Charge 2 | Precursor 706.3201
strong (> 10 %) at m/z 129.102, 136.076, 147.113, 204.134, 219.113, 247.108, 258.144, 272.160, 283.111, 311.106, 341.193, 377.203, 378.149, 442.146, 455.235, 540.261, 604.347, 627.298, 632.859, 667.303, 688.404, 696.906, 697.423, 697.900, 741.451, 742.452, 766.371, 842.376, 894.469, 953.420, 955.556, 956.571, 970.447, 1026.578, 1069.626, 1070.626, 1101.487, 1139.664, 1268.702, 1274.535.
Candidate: ESGDEKVEEFSR
Confidence: strong
Modifications: none
Elemental formula: C58H90N16O25
Calculated mass: 1410.6263 Da
Intensity explained: 9%
Bond coverage: 3 of 11
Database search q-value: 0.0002
What each peak is: 667.303 (y(5)), 766.371 (y(6)), 894.469 (y(7))

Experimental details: Recorded for this sample: organism: Metallosphaera javensis and Candidatus Micrarchaeota ARM-1; material: whole cells; treatment: co-culture with symbiont ARM-1. Peptides were produced with trypsin as the protease. Spectra were acquired by HCD fragmentation; the instrument was Orbitrap Exploris 480.